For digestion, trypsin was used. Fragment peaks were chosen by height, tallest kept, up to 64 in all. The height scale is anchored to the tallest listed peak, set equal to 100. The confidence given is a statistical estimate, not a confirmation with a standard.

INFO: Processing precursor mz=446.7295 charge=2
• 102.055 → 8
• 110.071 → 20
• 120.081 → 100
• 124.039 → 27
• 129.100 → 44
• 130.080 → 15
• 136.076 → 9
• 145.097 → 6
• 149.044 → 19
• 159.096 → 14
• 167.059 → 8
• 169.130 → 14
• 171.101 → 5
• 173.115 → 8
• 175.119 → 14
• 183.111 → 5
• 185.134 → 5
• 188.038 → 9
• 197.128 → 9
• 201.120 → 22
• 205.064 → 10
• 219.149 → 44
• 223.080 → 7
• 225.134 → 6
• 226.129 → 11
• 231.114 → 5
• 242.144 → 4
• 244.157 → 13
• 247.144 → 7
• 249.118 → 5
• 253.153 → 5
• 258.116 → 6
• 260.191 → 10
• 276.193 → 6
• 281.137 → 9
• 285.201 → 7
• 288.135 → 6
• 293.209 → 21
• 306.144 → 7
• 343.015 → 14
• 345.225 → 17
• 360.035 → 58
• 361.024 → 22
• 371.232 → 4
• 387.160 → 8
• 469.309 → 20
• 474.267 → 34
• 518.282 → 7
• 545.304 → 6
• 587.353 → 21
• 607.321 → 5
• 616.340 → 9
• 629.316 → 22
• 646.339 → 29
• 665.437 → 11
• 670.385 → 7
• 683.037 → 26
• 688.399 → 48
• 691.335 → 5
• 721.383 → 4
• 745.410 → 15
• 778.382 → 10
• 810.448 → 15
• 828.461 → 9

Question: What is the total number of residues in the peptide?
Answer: Its length is 8 residues.

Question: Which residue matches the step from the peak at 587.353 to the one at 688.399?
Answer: Spacing 101.046 -> threonine (T), residue mass 101.048.

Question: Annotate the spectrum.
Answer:
175.119: y1
345.225: y3
474.267: y4
587.353: y5
688.399: y6
205.064: b2
670.385: y6-H2O
102.055: immonium E

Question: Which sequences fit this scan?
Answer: GM(ox)TIEGLR, almost certain, 98%